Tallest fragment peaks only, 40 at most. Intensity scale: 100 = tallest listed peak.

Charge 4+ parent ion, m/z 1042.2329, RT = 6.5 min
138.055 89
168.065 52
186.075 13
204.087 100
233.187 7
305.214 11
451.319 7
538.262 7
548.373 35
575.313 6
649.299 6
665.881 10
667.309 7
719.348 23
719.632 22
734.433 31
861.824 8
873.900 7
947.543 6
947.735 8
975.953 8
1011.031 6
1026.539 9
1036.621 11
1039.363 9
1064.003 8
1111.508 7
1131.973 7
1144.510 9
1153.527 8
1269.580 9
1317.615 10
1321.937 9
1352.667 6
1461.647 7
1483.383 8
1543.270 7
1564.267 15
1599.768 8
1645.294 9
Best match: unidentified

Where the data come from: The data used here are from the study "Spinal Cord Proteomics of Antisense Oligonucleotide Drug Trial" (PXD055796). This one is from Homo sapiens. Sample details: run type: fraction series; material: spinal cord tissue; extract: high-pH reversed-phase peptide fraction; fraction: 49. Digested with trypsin. Peptides were fragmented with HCD and the spectra were recorded on Orbitrap Astral.